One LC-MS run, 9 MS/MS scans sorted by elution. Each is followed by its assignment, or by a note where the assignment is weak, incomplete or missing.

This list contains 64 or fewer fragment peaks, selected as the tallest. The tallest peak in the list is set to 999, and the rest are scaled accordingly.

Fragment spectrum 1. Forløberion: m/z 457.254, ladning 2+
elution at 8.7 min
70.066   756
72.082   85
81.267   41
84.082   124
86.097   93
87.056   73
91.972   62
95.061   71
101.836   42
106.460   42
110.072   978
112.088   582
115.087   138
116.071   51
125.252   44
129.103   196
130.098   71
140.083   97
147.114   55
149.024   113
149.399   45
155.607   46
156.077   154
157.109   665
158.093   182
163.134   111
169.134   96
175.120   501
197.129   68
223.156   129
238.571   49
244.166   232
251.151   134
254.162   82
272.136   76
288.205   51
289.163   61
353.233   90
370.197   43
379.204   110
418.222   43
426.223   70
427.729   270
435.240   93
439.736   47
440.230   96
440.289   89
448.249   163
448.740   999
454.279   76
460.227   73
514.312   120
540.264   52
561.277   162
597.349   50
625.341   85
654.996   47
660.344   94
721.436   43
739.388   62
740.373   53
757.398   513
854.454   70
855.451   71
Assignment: RPAREER
Probability: 0.60
Not ruled out: another sequence or form (0.40)
Fragment annotation: immonium P 70.07; immonium R-NH3 112.09; y1-H2O 157.11; y1-NH3 158.09; y1 175.12; b2 254.16; b6^2+ 370.20; y6^2+ 379.20; parent-H2O^2+ 448.25; parent-NH3^2+ 448.74; y5 660.34; b6 739.39; y6-NH3 740.37; y6 757.40

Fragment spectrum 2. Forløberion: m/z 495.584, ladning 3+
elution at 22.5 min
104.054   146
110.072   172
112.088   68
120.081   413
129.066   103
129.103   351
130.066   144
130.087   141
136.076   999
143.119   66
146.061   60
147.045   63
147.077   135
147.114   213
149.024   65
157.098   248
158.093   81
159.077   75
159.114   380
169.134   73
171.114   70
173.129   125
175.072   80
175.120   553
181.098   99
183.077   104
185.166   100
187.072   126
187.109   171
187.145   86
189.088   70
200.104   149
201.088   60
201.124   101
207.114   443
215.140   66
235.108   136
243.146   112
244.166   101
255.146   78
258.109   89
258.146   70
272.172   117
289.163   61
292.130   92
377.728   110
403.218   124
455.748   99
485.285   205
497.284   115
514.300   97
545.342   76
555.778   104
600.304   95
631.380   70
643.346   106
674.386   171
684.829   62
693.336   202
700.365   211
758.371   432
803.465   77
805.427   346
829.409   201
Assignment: VGEAW(+31.99)QERPGAPR
Probability: 0.85
Not ruled out: another sequence or form (0.15)
Molecular formula: C63H97N21O21
Calculated mass: 1483.7168 Da
Matched intensity: 23%
Fragment annotation: immonium R-NH3 112.09; a2 129.10; b2 157.10; y1-NH3 158.09; y1 175.12; y2-NH3 255.15; internal GEA 258.11; a3 258.15; y2 272.17; y8^2+ 455.75; y5 497.28; y9-H2O^2+ 555.78; y10^2+ 600.30; y12-NH3^2+ 684.83; y12^2+ 693.34

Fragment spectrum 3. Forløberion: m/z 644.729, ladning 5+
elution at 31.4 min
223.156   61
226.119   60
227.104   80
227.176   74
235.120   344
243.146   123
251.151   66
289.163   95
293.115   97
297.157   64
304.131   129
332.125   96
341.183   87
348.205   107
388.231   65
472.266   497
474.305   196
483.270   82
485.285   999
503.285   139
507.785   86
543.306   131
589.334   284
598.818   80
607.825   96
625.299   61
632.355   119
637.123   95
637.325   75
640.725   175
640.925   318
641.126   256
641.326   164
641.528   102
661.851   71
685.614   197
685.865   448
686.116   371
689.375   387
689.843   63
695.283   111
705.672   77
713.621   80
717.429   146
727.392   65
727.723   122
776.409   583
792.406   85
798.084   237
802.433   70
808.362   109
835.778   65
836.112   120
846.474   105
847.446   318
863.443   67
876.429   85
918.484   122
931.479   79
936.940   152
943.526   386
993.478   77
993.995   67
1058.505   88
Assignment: EGYEPHIPDHLRPEYGLEAAPEKDTVVR at M+2
Probability: 0.90
Molecular formula: C143H217N39O46
Calculated mass: 3216.5840 Da
Matched intensity: 42%
Fragment annotation: b3-H2O 332.13; internal PHI 348.21; y8^2+ 472.27; y4 474.31; y9^2+ 507.79; y10^2+ 543.31; y5 589.33; y11-H2O^2+ 598.82; y11^2+ 607.83; parent-H2O^5+ 640.73; parent-NH3^5+ 640.93; parent-NH3^5+ M+1 641.13; parent-NH3^5+ M+2 641.33; parent-NH3^5+ M+3 641.53; b6-H2O 695.28; y6 717.43; y19^3+ 727.39; y19^3+ M+1 727.72; y21^3+ 798.08; b7-H2O 808.36; y22^3+ 835.78; y22^3+ M+1 836.11; y7 846.47; b16-H2O^2+ 936.94; y8 943.53; b17-H2O^2+ 993.48; b18-NH3^2+ 1058.51

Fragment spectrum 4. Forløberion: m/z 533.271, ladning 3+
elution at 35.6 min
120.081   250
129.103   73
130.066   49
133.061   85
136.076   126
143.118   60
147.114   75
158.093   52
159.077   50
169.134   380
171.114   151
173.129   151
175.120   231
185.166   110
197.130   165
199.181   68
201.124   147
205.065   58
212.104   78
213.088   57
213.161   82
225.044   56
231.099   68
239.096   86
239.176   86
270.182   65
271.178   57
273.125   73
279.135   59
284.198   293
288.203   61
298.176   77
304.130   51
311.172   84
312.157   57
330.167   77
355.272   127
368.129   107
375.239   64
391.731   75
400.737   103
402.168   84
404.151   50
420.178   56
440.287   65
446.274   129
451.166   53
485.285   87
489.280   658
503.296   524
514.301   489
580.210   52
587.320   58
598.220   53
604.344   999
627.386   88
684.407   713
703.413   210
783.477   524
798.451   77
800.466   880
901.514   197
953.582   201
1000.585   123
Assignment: M(+31.99)GFTEVTPVTGASLR
Probability: 0.85
Not ruled out: another sequence or form (0.15)
Molecular formula: C68H112N18O24S
Calculated mass: 1596.7818 Da
Matched intensity: 53%
Fragment annotation: immonium F 120.08; y1-NH3 158.09; internal TG 159.08; internal PV-CO 169.13; internal VT-CO 173.13; y1 175.12; internal PV 197.13; internal VT 201.12; internal TE-H2O 213.09; internal TE 231.10; y2-NH3 271.18; y2 288.20; internal VTP 298.18; internal TEV-H2O 312.16; internal TEV 330.17; b3 368.13; y3 375.24; y8-H2O^2+ 391.73; y8^2+ 400.74; y4 446.27; b4-H2O 451.17; y5-H2O 485.29; y5 503.30; b5-H2O 580.21; y6-NH3 587.32; b5 598.22; y6 604.34; y7 703.41; y8 800.47; y9 901.51; y10 1000.59

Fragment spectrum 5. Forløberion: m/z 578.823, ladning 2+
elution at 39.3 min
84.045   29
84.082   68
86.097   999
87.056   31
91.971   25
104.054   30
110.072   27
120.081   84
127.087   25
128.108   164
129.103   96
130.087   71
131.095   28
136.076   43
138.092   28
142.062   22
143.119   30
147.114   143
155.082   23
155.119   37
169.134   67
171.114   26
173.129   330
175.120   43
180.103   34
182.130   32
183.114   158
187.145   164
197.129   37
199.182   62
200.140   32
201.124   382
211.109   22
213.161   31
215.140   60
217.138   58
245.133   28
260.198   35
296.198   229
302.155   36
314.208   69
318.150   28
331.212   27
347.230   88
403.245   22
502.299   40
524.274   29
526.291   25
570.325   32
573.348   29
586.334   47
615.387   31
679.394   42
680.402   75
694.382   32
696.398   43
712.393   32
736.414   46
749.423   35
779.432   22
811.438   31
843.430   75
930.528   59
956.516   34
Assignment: VTIM(+31.99)GIYSIK
Probability: 0.75
Not ruled out: another sequence or form (0.25)
Fragment annotation: immonium K-NH3 84.08; immonium L/I 86.10; immonium M 104.05; y1-H2O 129.10; y1-NH3 130.09; immonium Y 136.08; internal GI-CO 143.12; y1 147.11; internal GI 171.11; a2 173.13; b2-H2O 183.11; internal TI-CO 187.15; internal TI-H2O 197.13; b2 201.12; internal TI 215.14; y2 260.20; b3-H2O 296.20; b3 314.21; y3 347.23; y6 680.40; y7 843.43; y8 956.52

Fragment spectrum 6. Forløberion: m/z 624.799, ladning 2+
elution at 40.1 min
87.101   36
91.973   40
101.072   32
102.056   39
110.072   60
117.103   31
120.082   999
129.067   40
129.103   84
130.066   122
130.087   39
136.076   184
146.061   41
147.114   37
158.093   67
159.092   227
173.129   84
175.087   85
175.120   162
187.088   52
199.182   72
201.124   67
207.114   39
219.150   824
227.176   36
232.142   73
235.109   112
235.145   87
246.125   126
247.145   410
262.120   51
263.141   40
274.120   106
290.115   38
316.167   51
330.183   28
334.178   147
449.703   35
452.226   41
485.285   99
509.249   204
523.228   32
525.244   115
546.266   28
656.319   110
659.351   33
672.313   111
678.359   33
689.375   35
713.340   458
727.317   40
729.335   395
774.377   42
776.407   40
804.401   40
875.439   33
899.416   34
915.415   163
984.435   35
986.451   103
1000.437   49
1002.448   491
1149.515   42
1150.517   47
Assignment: VFSW(+15.99)GFGGYGR
Probability: 0.70
Not ruled out: another sequence or form (0.30)
Fragment annotation: immonium F 120.08; immonium Y 136.08; y1-NH3 158.09; immonium W 159.09; y1 175.12; internal FS-CO 207.11; a2 219.15; y2 232.14; internal FS 235.11; b2 247.15; internal GFG 262.12; internal SW(+15.99) 290.12; b3-H2O 316.17; b3 334.18; y8-NH3^2+ 449.70; y4 452.23; y5 509.25; y6 656.32; y7 713.34; y8 915.42; y9-H2O 984.44; y9 1002.45; y10 1149.52; y10 M+1 1150.52

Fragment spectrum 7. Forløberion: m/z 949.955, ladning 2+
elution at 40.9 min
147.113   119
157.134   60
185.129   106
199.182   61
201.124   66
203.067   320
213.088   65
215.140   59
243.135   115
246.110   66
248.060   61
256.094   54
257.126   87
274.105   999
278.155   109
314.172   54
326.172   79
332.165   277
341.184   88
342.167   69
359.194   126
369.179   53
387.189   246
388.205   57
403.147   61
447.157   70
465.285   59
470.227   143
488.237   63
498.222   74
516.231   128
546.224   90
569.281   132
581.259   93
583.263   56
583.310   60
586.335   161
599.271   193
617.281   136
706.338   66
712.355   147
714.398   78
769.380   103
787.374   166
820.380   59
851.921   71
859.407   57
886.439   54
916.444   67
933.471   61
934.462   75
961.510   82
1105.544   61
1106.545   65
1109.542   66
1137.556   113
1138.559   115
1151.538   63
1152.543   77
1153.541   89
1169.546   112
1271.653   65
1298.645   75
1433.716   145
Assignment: unidentified

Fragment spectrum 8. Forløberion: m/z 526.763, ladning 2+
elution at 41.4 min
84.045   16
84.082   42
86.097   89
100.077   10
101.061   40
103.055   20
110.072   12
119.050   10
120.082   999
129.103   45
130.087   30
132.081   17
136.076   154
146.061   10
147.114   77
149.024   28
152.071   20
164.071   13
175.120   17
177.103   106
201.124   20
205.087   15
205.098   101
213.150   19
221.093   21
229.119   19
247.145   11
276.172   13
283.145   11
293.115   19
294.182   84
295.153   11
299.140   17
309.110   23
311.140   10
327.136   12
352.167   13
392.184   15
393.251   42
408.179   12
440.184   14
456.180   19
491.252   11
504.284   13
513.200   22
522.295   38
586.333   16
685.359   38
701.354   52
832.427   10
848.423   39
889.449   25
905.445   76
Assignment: no peptide assigned

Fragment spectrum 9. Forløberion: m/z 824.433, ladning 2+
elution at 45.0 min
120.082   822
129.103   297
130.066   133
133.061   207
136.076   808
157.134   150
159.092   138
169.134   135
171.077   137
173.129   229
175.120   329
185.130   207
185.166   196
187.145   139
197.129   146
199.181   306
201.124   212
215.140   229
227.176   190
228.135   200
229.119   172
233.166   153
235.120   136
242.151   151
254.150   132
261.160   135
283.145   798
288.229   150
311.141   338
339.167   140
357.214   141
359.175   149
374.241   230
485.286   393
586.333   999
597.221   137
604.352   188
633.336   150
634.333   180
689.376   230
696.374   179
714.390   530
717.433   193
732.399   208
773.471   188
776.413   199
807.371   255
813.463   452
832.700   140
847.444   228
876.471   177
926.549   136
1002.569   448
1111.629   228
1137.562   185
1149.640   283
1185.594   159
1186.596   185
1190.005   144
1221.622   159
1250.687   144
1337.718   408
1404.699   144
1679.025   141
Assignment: YFSTFGEVLMVQVK
Probability: 0.99
Molecular formula: C78H118N16O21S
Calculated mass: 1646.8378 Da
Matched intensity: 33%
Fragment annotation: immonium F 120.08; y1-H2O 129.10; immonium Y 136.08; a2 283.15; b2 311.14; y3-NH3 357.21; internal MVQ 359.18; y3 374.24; y5 604.35; y6 717.43; y9 1002.57; y10 1149.64; y11 1250.69; y12 1337.72

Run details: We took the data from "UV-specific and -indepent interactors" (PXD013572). The sample originates from Homo sapiens. Chromatin-enriched fractions, benzonase-solubilised, GFP-Trap pull-down 1 h after UV-C (20 J/m2) or mock; on-bead trypsin digestion, C18 StageTip desalting; EASY-nLC 1000 C18 nanoLC, Q Exactive positive-mode top-7 DDA, label-free quantification in MaxQuant. The sample: strain: U2OS Flp-In/T-REx; material: cells, chromatin-enriched fraction; treatment: UV-C irradiation; dose: 20 J/m2; time: 1 h after UV; medium: DMEM with 10% fetal bovine serum. Peptides were produced with trypsin as the protease. The peptide ions were fragmented by HCD; the mass spectrometer was Q Exactive.